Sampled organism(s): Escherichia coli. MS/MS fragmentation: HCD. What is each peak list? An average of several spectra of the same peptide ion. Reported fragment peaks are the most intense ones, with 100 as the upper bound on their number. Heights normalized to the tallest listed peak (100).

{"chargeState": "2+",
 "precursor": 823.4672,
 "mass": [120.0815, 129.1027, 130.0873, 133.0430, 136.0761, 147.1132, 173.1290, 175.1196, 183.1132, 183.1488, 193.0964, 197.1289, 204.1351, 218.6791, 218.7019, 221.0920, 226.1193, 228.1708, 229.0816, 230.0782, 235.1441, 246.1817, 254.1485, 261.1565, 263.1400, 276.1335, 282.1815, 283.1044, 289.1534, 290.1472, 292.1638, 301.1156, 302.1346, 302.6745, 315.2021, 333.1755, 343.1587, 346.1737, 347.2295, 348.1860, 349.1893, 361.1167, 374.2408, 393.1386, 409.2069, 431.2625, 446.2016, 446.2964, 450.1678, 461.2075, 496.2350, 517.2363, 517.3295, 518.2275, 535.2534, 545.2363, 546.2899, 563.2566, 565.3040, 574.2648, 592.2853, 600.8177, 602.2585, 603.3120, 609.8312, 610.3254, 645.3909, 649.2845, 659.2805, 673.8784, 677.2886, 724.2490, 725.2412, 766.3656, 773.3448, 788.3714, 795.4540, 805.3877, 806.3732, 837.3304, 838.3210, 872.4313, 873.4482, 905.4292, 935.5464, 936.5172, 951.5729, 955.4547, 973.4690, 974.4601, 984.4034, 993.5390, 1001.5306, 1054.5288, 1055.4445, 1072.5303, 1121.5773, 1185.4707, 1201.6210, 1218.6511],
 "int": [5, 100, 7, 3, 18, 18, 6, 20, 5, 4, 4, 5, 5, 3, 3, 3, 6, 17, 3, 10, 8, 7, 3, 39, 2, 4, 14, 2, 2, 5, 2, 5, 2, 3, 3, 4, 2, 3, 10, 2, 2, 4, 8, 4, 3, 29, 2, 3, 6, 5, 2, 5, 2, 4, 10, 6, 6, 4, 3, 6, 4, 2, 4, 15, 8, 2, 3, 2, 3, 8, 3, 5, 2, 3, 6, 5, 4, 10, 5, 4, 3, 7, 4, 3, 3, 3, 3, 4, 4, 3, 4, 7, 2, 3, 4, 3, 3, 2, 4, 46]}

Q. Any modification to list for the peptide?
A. Nope.

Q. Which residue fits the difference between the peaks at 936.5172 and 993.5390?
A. The gap comes to 57.0218. The residue that fits is glycine (G), residue mass 57.0215.

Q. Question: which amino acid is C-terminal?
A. Lysine, K.

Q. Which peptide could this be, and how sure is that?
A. ISVKPQGYQQAVTVK 99%

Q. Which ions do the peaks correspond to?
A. y1 (147.1132) | y2 (246.1817) | y3 (347.2295) | y4 (446.2964) | y5 (517.3295) | y6 (645.3909) | y8 (936.5172) | y9 (993.5390) | y10 (1121.5773) | y11 (1218.6511) | y11++ (609.8312) | y12++ (673.8784) | b9 (1001.5306) | b10++ (565.3040) | b11++ (600.8177) | y1-H2O (129.1027) | y1-NH3 (130.0873) | y2-H2O (228.1708) | y11-NH3 (1201.6210) | b2-H2O (183.1132) | b3-H2O (282.1815) | a2 (173.1290) | internal-SVK (315.2021) | internal-PQGY (446.2016) | internal-PQGYQ (574.2648) | imm Y (136.0761) | y11++ 13C (610.3254)

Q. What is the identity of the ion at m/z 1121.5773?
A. m/z: 1121.5773 | Ion: y10 | Description: the last 10 residues (QGYQQAVTVK), charge 1+

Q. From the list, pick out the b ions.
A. b9, b10 and b11.

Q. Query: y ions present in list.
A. y1, y2, y3, y4, y5, y6, y8, y9, y10, y11 and y12.